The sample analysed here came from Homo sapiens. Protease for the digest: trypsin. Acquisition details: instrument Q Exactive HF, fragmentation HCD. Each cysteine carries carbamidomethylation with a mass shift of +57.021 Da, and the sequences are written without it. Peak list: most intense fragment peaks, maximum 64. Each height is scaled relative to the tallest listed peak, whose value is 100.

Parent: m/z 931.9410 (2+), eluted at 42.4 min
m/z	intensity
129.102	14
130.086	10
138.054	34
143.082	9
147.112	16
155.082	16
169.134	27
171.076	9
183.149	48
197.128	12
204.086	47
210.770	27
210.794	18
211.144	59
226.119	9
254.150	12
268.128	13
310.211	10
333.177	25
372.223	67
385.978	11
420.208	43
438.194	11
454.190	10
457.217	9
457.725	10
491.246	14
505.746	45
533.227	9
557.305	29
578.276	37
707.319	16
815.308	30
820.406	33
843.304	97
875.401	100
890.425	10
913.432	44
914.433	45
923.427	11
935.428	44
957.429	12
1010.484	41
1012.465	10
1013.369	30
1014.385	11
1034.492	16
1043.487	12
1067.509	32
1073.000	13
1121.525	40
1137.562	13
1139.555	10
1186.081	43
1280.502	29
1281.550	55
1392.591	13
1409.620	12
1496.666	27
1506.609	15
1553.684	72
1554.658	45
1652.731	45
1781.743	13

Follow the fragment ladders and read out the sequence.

The precursor m/z of 931.9410 at charge 2+ translates to a neutral mass of 1861.867 Da.

y ions in order from the C-terminus, measured from water plus a proton (19.018):
y1 147.112: +128.094 = K
y ion 333.177: +186.065 = tentatively W, or A + D, or E + G, order unknown
y ion 420.208: +87.031 = S
y ion 491.246: +71.038 = A
y ion 578.276: +87.030 = S
y ion 707.319: +129.043 = E
y ion 820.406: +113.087 = L/I
y ion 935.428: +115.022 = D
y ion 1034.492: +99.064 = V
y ion 1121.525: +87.033 = S
y ion 1281.550: +160.025 = C(+57.02)
y ion 1409.620: +128.070 = Q
y ion 1496.666: +87.046 = S
y ion 1553.684: +57.018 = G
Between the last y ion and the whole peptide (MH+): 309.19 = unidentified residues

Reading the b ions from the N-terminus, with a proton (1.007) as the start:
b2 211.144: +210.137 = tentatively L/I + P, order unknown
b3 310.211: +99.067 = V
b ion 1043.487: +733.276 = unidentified residues

Result: (210.137 Da)VGSQCSVDLESAS(186.065 Da)K, incomplete where a mass is shown. Each L may be isoleucine.

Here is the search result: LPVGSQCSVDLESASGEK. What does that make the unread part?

LP accounts for the 210.137 gap (calc. 210.137).
GE accounts for the 186.065 gap (calc. 186.064).
Peptide mass: 1861.873 Da (calculated).

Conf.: confident
Interpreted peaks: y17^2 = 875.401 | y15 = 1553.684 | b2 = 211.144 | y12 = 1281.550 | a2 = 183.149 | y16 = 1652.731 | y9 = 935.428 | y4 = 420.208 | y11 = 1121.525 | y6 = 578.276 | y8 = 820.406 | y14 = 1496.666 | internal PV-CO = 169.134 | y3 = 333.177 | y10 = 1034.492 | y7 = 707.319 | y1 = 147.112 | y5 = 491.246 | y1-H2O = 129.102 | y13-NH3 = 1392.591 | internal PVG = 254.150 | b10 = 1043.487 | y13 = 1409.620 | internal PV = 197.128 | p-NH3^2 = 923.427 | y1-NH3 = 130.086 | b11-NH3 = 1139.555 | b3 = 310.211